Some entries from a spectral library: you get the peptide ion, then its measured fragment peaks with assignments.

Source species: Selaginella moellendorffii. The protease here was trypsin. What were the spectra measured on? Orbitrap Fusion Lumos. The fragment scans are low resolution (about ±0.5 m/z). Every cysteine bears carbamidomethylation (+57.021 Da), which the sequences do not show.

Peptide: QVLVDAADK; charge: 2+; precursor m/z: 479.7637
324.28	3	b3-NH3
365.33	2	?
366.43	5	y7++
395.41	4	?
404.35	2	y4
423.39	9	b4-NH3
424.31	2	b4-NH3 iso1
462.25	2	?
463.20	2	?
471.05	100	parent-H2O++
473.12	1	?
519.37	20	y5
520.33	4	y5 iso1
538.40	1	?
618.45	7	y6
619.45	2	y6 iso1
731.54	7	y7
732.53	3	y7 iso1
Assignment confidence: high

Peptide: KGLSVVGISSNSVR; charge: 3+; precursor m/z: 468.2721
292.89	8	b6++
316.51	9	?
318.09	7	?
325.33	17	y6++
361.34	9	y3
363.81	19	?
377.96	41	b8++
410.42	17	y8++
412.54	9	b9-H2O++
421.45	27	b9++
429.13	7	?
442.50	32	?
446.63	10	?
450.11	24	?
451.01	36	y9-H2O++
456.15	100	b10-H2O++
456.78	87	?
457.81	16	?
458.96	30	?
459.91	21	?
461.54	23	?
462.34	8	?
475.41	12	y4
485.40	10	b5
522.07	7	b11++
562.35	24	y5
565.37	11	b12++
584.55	15	b6
605.99	9	b13-H2O++
608.48	8	?
610.72	19	?
611.66	6	?
614.60	9	?
632.47	10	y6-NH3
641.59	28	b7
642.48	13	b7 iso1
649.48	47	y6
650.46	10	y6 iso1
754.67	23	b8
755.63	12	b8 iso1
Assignment confidence: high

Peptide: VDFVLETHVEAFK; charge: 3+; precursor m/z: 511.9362
215.23	4	b2
362.29	3	b3
415.43	3	?
416.45	3	?
433.34	1	?
440.82	4	?
443.27	3	b4-H2O
445.30	1	?
455.17	2	?
461.40	2	?
472.07	1	?
475.23	1	?
478.50	2	?
480.95	4	y8++
481.98	2	?
491.28	1	?
493.45	2	?
494.46	5	y4
500.73	2	?
502.54	7	?
503.42	5	?
537.56	33	y9++
538.52	4	?
549.48	3	?
550.48	2	?
558.51	2	?
574.57	2	?
577.43	3	?
587.14	16	y10++
587.94	2	?
601.84	1	?
630.08	1	?
660.64	100	y11++
661.51	13	?
667.20	1	?
678.59	2	?
709.24	2	?
718.24	24	y12++
719.07	3	?
723.16	2	?
Assignment confidence: high